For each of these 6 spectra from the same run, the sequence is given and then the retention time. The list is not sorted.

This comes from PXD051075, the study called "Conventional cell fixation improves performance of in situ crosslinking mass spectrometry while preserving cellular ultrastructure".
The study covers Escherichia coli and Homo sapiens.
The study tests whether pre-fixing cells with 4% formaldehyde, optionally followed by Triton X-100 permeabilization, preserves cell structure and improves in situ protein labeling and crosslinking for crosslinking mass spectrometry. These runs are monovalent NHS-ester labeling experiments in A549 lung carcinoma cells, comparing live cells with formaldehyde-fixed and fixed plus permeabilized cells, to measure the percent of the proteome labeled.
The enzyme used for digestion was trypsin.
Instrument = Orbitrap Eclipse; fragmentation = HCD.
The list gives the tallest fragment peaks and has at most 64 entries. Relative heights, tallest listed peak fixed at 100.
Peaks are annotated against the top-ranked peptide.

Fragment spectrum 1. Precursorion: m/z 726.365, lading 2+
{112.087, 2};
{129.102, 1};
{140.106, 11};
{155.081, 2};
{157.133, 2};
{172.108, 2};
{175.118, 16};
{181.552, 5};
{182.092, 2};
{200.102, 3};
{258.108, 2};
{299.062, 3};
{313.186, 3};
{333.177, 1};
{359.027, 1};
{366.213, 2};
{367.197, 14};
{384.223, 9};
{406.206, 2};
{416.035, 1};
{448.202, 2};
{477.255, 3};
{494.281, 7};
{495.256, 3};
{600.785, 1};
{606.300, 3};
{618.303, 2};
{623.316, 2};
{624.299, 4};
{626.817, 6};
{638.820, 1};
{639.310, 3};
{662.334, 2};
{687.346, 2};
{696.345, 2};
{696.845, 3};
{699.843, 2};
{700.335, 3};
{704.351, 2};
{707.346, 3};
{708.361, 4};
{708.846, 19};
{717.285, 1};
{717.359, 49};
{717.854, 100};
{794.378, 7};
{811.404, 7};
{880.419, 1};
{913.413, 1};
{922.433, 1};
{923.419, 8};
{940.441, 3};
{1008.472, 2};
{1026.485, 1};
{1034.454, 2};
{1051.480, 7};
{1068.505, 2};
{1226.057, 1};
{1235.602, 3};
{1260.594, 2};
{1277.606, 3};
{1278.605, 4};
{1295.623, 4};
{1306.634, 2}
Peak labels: y1 +R = 175.118, y3 +YR = 494.281, y6 +STE = 811.404, y6++ = 406.206, y7 +E = 940.441, y8 +Q = 1068.505, y9++ +K(+56.03) = 626.817, y10++ +A = 662.334, b2 +QA = 200.102, b3 +K(+56.03) = 384.223, b10 = 1277.606, b10++ = 639.310, y3-NH3 = 477.255, y4-NH3 = 606.300, y5-NH3 = 707.346, y6-NH3 = 794.378, y7-H2O = 922.433, y7-NH3 = 923.419, y8-NH3 = 1051.480, y9-NH3 = 1235.602, y9-NH3++ = 618.303, y10-NH3 = 1306.634, b2-H2O = 182.092, b3-H2O = 366.213, b3-NH3 = 367.197, b4-NH3 = 495.256, b5-NH3 = 624.299, a2 = 172.108, precursor-H2O++ = 717.359, precursor-NH3++ = 717.854, int QE = 258.108, int K(+56.03)Q = 313.186, imm. R-NH3 = 112.087, b10 iso1 = 1278.605
Likeliest peptide: QAK(+56.03)QESTEYRR
ID confidence: 90%
tR = 18.8 min

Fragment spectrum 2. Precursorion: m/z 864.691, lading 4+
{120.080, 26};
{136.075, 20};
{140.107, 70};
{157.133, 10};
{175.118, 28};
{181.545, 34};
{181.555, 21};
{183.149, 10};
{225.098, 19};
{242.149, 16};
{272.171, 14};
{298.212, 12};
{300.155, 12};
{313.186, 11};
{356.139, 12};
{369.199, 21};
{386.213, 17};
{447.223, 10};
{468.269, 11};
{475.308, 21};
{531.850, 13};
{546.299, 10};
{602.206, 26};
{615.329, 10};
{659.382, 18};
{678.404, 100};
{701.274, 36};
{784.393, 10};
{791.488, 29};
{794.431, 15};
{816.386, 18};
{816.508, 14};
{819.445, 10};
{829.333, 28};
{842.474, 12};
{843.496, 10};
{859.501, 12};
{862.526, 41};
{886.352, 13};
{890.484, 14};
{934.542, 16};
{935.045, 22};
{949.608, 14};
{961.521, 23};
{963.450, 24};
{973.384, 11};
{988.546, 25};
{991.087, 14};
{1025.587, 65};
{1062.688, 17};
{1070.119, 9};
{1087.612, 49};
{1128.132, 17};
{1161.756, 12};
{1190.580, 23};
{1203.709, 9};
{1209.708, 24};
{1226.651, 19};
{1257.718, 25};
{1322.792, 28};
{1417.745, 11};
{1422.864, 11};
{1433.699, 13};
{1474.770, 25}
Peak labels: y1 +R = 175.118, y3 +GH = 369.199, y4 +V = 468.269, y6 +PL = 678.404, y7 +L = 791.488, y8 +A = 862.526, y9 +Y = 1025.587, y10 +K(+56.03) = 1209.708, y11 +L = 1322.792, y14++ +DFV = 842.474, y15++ +K(+56.03) = 934.542, y16++ +I = 991.087, y18++ +SA = 1070.119, b2 +SH = 225.098, b3 +M = 356.139, b5 +MD = 602.206, b6 +V = 701.274, b7 +Q = 829.333, b8 +G = 886.352, b9 +S = 973.384, int IK(+56.03) = 298.212, int K(+56.03)D = 300.155, int K(+56.03)DF = 447.223, imm. F = 120.080, imm. Y = 136.075, y15++ iso1 = 935.045
Likeliest peptide: SHMMDVQGSTQDSAIK(+56.03)DFVLK(+56.03)YALPLVGHR
ID confidence: 90%
tR = 203.5 min

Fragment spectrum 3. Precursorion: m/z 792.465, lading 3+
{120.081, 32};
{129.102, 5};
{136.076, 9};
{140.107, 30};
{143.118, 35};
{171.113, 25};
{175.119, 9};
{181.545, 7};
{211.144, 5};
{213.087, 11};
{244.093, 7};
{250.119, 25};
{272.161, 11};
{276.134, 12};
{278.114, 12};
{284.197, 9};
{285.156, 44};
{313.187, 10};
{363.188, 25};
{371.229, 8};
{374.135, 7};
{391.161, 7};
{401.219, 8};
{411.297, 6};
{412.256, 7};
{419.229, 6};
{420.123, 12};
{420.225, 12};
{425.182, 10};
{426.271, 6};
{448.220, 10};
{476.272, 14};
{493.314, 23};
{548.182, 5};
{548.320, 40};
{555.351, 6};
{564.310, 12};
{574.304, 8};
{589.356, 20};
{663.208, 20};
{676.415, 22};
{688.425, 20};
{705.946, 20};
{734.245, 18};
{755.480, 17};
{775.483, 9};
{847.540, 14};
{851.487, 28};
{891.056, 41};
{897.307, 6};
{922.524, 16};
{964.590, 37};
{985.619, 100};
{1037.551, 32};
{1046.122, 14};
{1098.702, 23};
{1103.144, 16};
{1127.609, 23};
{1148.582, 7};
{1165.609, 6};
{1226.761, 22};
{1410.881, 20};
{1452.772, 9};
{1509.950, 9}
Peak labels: y1 +R = 175.119, y4 +PYL = 548.320, y5 +K = 676.415, y6 +V = 775.483, y8 +PL = 985.619, y8++ = 493.314, y9 +L = 1098.702, y10 +Q = 1226.761, y11 +K(+56.03) = 1410.881, y11++ = 705.946, y12 +V = 1509.950, y12++ = 755.480, y13++ +K(+56.03) = 847.540, y14++ +S = 891.056, y15++ +F = 964.590, y16++ +Y = 1046.122, y17++ +N = 1103.144, b2 +AV = 171.113, b3 +N = 285.156, b4 +Y = 448.220, a2 = 143.118, a4 = 420.225, int LP = 211.144, int NY-CO = 250.119, int SK(+56.03) = 272.161, int NY = 278.114, int K(+56.03)V = 284.197, int K(+56.03)Q = 313.187, int SK(+56.03)V = 371.229, int FSK(+56.03)-H2O = 401.219, int VK(+56.03)Q = 412.256, int FSK(+56.03) = 419.229, int NYF = 425.182, int K(+56.03)QL = 426.271, int SK(+56.03)VK(+56.03) = 555.351, imm. F = 120.081, imm. Y = 136.076
Likeliest peptide: AVNYFSK(+56.03)VK(+56.03)QLPLVKPYLR
ID confidence: 90%
tR = 177.2 min

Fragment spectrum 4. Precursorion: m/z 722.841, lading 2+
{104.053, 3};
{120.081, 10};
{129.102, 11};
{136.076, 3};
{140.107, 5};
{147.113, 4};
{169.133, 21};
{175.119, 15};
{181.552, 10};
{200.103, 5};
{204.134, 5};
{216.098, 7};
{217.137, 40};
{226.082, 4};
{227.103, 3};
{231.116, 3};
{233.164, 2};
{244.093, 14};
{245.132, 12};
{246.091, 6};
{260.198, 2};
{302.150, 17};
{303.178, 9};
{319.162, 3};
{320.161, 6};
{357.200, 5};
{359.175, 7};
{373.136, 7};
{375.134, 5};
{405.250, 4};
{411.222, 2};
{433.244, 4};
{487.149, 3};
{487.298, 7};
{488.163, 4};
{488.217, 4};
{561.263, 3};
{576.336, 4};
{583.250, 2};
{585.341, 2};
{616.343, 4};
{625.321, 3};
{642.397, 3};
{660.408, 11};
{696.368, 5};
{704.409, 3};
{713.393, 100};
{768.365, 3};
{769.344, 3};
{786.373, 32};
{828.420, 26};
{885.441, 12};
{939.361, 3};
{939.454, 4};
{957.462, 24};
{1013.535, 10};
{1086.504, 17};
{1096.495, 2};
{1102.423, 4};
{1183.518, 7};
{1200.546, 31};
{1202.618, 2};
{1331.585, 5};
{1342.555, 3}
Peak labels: y1 +R = 175.119, y2 +Q = 303.178, y3 +K(+56.03) = 487.298, y4 +E = 616.343, y5 +P = 713.393, y5++ = 357.200, y6 +D = 828.420, y7 +E = 957.462, y8 +E = 1086.504, y9 +N = 1200.546, y10 +M = 1331.585, b2 +IM = 245.132, b3 +N = 359.175, b4 +E = 488.217, y5-NH3 = 696.368, y7-H2O = 939.454, y9-NH3 = 1183.518, a2 = 217.137, int NE-CO = 216.098, int NE-H2O = 226.082, int PE = 227.103, int NE = 244.093, int MN = 246.091, int NEE = 373.136, int MNE = 375.134, int PEK(+56.03) = 411.222, int NEED = 488.163, imm. M = 104.053
Likeliest peptide: IMNEEDPEK(+56.03)QR
ID confidence: 90%
tR = 48.0 min

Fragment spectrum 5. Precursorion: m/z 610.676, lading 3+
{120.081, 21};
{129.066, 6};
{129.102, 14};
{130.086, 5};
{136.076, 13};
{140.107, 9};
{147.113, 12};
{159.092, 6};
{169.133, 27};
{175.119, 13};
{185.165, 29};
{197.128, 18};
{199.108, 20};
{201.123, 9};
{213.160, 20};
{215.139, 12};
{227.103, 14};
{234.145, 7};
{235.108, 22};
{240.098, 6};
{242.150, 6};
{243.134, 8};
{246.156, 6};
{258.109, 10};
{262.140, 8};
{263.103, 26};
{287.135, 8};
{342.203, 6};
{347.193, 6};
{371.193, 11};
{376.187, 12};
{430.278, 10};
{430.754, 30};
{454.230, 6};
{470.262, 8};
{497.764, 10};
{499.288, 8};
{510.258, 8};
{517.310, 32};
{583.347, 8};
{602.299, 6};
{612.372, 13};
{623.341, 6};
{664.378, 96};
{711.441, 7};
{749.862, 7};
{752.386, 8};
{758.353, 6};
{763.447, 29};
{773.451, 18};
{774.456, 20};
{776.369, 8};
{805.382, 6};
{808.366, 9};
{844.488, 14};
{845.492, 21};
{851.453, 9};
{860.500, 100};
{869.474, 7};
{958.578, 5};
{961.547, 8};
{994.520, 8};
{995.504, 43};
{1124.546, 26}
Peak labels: y1 +R = 175.119, y2 +A = 246.156, y3 +K(+56.03) = 430.278, y4 +S = 517.310, y5 +F = 664.378, y6 +V = 763.447, y7 +P = 860.500, y7++ = 430.754, y8 +T = 961.547, b2 +VL = 213.160, b3 +E = 342.203, b4 +Q = 470.262, b5 +L = 583.347, b8 +TGQ = 869.474, a2 = 185.165, int PV-CO = 169.133, int PV = 197.128, int TP = 199.108, int LT = 215.139, int FS = 235.108, int EQ-H2O = 240.098, int QL = 242.150, int LE = 243.134, int EQ = 258.109, int TGQ = 287.135, int LEQ = 371.193, imm. F = 120.081
Likeliest peptide: VLEQLTGQTPVFSK(+56.03)AR
ID confidence: 90%
tR = 123.8 min

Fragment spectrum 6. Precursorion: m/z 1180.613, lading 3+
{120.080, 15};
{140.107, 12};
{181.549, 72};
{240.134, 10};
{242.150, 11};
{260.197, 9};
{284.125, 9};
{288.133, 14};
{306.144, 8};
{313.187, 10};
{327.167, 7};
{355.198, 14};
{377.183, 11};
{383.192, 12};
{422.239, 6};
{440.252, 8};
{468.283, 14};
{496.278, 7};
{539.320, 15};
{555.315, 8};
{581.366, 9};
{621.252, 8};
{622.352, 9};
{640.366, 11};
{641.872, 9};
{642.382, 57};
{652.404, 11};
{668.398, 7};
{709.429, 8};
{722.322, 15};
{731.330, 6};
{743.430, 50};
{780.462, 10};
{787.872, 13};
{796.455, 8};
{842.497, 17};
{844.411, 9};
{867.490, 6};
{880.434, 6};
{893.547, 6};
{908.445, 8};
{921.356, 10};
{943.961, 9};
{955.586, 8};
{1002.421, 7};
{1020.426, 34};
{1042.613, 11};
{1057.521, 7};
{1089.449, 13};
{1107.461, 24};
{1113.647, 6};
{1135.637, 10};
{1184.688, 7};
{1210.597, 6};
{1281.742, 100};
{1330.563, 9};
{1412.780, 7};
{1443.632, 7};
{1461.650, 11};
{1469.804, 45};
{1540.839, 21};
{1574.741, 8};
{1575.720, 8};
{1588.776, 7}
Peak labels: y2 +IK = 260.197, y6 = 642.382, y7 +T = 743.430, y8 +V = 842.497, y9 +L = 955.586, y10 +S = 1042.613, y11 +A = 1113.647, y12 +A = 1184.688, y13 +P = 1281.742, y14 +M = 1412.780, y15 +G = 1469.804, y16 +A = 1540.839, b3 +ASF = 306.144, b4 +A = 377.183, b6 +N(+0.98)E = 621.252, b9 +DGQ = 921.356, b10 +V = 1020.426, b11 +S = 1107.461, b15 = 1461.650, b16 +L = 1574.741, b3-H2O = 288.133, b10-H2O = 1002.421, b11-H2O = 1089.449, b14-H2O = 1330.563, b15-H2O = 1443.632, int PAA = 240.134, int LAG = 242.150, int PAD = 284.125, int LAGA = 313.187, int PAAS = 327.167, int PGSL = 355.198, int PADV = 383.192, int PAASL = 440.252, int PGSLL = 468.283, int PADVI = 496.278, int PAASLV = 539.320, int PGSLLL = 581.366, imm. F = 120.080
Likeliest peptide: ASFAN(+0.98)EDGQVSPGSLLLAGAIAGMPAASLVTPADVIK
ID confidence: 95%
tR = 213.6 min